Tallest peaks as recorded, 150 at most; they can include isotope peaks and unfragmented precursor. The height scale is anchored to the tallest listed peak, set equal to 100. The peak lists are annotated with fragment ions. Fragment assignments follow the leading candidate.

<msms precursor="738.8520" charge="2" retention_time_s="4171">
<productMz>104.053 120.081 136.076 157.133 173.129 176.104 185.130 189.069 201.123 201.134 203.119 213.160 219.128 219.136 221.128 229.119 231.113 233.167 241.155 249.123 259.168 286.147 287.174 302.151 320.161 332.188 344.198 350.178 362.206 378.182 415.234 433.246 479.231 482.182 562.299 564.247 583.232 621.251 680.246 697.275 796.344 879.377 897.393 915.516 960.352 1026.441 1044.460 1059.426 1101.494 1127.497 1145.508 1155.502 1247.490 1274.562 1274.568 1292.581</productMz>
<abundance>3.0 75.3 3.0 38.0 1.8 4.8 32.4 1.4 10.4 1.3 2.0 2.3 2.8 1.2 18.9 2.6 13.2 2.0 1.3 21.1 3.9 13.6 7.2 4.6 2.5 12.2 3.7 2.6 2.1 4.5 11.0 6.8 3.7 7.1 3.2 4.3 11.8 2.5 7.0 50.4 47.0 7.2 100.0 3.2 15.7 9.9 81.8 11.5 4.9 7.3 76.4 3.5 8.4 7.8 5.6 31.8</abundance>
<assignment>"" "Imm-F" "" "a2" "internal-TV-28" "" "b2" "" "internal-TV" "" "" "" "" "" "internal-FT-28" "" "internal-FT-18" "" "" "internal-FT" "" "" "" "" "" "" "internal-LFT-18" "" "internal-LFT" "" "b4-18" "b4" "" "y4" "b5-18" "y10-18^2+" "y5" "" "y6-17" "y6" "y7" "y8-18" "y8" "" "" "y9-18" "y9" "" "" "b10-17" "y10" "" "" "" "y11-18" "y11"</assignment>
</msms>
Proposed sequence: ALFTFTVNTC[Methylthio]GTR [very high, 99%]
Modified residues: methylthio (MMTS) blocking on C10; Formula: C64H101N17O19S2; Matched intensity: 83%; Cleavages seen: 8 of 12; Protein match: Zona pellucida AX (ZPAX, A0A1S6PDB2); Position in protein: 522-534; Observed mass: 1475.689 Da; Residues the ladder does not order: A1-L2, C10-R13

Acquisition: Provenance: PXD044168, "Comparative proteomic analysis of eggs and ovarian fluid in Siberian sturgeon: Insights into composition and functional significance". Sample species: Acipenser baerii. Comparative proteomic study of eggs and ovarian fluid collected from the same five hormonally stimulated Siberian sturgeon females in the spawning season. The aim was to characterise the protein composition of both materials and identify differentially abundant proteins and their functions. Protease for the digest: trypsin. Acquisition instrument: Orbitrap Exploris 480.